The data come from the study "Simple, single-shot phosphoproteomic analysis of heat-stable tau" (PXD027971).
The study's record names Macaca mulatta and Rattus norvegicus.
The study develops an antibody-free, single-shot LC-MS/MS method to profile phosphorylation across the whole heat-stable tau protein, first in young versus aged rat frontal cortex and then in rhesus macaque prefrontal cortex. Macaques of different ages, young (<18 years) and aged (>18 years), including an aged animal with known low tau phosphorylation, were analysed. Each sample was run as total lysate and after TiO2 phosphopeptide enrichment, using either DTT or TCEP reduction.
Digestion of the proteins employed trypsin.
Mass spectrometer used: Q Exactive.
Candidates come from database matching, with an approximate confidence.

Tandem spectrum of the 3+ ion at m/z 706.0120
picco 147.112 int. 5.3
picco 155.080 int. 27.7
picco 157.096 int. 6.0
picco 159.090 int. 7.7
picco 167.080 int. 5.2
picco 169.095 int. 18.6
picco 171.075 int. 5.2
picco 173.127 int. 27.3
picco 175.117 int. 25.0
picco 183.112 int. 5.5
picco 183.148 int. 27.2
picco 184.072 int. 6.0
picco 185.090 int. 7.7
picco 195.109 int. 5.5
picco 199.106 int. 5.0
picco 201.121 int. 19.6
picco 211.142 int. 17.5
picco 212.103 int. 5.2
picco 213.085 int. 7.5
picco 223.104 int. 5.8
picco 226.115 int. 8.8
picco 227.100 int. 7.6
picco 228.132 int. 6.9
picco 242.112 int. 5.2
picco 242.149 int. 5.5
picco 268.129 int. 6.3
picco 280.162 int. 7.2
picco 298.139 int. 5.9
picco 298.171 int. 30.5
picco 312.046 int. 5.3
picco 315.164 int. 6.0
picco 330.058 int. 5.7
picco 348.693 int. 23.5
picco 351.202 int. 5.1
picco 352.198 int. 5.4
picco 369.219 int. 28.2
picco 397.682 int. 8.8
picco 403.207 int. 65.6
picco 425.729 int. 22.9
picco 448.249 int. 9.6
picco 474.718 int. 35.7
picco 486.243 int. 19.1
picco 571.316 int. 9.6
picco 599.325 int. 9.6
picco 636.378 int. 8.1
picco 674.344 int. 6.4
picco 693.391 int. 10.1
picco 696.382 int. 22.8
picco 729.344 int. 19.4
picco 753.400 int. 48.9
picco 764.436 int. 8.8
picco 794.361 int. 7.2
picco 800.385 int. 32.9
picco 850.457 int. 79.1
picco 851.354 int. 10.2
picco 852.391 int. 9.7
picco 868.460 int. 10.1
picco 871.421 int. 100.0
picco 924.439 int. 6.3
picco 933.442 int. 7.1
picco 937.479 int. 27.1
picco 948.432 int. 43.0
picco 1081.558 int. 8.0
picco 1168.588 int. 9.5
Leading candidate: KDEWGLAAPISPGPLT[Phospho]PMR (0.99)
Formula: C92H147N24O29PS
Calculated mass: 2115.0224 Da
Intensity explained: 76%
Bonds covered: 8 of 18
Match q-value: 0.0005
Protein match: Microtubule-associated protein 2 (Map2, P15146)
Location: 275-293
Precursor neutral mass: 2115.014 Da
Stretches of unproven order: K1-L6, P9-I10, P12-G13, P14-T16, P17-M18
Labelled peaks:
- 175.117: y(1)
- 403.207: y(3)
- 794.361: y(6)
- 397.682: y(6) 2+
- 948.432: y(8)
- 474.718: y(8) 2+
- 729.344: b(6)
- 800.385: b(7)
- 871.421: b(8)
- 1081.558: b(10)
- 1168.588: b(11)
- 486.243: y(4)-H3PO4
- 599.325: y(5)-H3PO4
- 696.382: y(6)-H3PO4
- 348.693: y(6)-H3PO4 2+
- 753.400: y(7)-H3PO4
- 850.457: y(8)-H3PO4
- 425.729: y(8)-H3PO4 2+
- 937.479: y(9)-H3PO4
- 226.115: b(2)-H2O
- 227.100: b(2)-NH3
- 155.080: int PG
- 157.096: int SP-CO
- 167.080: int SP-H2O
- 169.095: int AP
- 173.127: int IS-CO
- 183.112: int IS-H2O
- 183.148: int PI-CO
- 185.090: int SP
- 201.121: int IS
- 211.142: int PI
- 242.112: int SPG
- 242.149: int GLA
- 159.090: immonium W